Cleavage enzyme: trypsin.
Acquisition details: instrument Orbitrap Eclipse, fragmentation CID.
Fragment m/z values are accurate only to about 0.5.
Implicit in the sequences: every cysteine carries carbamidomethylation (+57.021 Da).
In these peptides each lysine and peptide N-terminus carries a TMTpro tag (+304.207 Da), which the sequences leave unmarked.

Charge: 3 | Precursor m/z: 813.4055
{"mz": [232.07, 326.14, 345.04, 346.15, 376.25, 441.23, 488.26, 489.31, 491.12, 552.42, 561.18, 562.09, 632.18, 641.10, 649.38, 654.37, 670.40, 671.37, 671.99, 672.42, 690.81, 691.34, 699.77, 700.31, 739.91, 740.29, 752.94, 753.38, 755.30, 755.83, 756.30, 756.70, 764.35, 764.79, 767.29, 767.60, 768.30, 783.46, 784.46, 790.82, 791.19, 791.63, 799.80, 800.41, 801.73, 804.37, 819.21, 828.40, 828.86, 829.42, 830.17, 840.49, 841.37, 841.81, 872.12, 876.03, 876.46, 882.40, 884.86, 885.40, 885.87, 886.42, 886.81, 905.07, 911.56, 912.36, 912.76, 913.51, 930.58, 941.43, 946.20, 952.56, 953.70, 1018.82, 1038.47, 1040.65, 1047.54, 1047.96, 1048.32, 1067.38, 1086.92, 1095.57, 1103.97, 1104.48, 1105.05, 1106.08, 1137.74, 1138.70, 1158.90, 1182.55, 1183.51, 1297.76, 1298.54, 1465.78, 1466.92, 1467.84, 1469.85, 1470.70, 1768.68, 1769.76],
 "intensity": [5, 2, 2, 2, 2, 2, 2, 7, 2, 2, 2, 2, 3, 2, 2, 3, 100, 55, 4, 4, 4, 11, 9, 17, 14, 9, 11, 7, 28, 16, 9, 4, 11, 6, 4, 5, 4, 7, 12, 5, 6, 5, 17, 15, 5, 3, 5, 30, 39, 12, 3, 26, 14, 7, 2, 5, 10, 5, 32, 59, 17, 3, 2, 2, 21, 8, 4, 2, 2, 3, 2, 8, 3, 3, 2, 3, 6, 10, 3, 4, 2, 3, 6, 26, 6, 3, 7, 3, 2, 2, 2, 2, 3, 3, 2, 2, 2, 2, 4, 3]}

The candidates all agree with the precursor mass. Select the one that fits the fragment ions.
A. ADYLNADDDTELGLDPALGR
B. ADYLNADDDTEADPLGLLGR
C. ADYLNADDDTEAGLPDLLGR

C - ADYLNADDDTEAGLPDLLGR. b and y ions matched: 12 for A, 13 for B and 16 for C.

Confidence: 99%
Ion assignments:
232.07,y(2)
376.25,b(1)
654.37,b(3)
670.40,y(6)
671.37,y(6)+i
700.31,b(10)²⁺
755.30,b(11)-H2O²⁺
764.35,b(11)²⁺
767.60,b(4)
783.46,y(7)
799.80,b(12)²⁺
828.86,b(13)²⁺
840.49,y(8)
841.37,y(8)+i
885.40,b(14)²⁺
911.56,y(9)
912.36,y(9)+i
952.56,b(6)
953.70,b(6)+i
1040.65,y(10)
1047.96,b(17)²⁺
1104.48,b(18)²⁺
1182.55,b(8)
1297.76,b(9)
1768.68,b(14)
1769.76,b(14)+i